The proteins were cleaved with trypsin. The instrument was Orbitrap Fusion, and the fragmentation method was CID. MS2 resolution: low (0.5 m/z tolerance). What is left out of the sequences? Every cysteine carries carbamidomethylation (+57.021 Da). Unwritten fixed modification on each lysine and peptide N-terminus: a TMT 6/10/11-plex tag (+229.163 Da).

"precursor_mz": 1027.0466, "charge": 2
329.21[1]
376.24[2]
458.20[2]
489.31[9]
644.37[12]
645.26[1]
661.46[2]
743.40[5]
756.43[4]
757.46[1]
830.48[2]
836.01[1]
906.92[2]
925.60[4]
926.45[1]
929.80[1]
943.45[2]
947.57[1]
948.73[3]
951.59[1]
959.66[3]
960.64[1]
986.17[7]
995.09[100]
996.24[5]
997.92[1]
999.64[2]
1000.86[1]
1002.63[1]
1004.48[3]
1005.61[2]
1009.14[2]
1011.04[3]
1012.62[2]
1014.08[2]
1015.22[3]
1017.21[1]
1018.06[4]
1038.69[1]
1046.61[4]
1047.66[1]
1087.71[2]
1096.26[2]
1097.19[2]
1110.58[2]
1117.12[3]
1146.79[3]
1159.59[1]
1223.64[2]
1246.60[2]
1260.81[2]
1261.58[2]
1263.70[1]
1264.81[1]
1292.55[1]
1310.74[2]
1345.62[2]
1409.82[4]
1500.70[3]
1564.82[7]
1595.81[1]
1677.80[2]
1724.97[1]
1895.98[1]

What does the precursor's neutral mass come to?
2052.079 Da [(m/z − 1.00728) × 2].

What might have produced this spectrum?
VEADVSLSSM(+15.99)QGDLK
Chance of being right: 99%
Next best: none close

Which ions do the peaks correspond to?
- y(2), 489.31
- y(8), 1110.58
- y(11), 1409.82
- b(4), 644.37
- b(5), 743.40
- b(7), 943.45
- b(13), 1564.82
- b(7)-H2O, 925.60
- b(10)-H2O, 1246.60
- parent-H2O²⁺, 1018.06
- b(4) M+1, 645.26
- b(7)-H2O M+1, 926.45

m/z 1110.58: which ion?
The ion y(8) accounts for m/z 1110.58: the last 8 residues (SSMQGDLK), charge 1+.

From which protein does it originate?
Protein AHNAK2 (AHNAK2, Q8IVF2), residues 863 to 877.

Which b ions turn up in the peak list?
b4, b5, b7 and b13.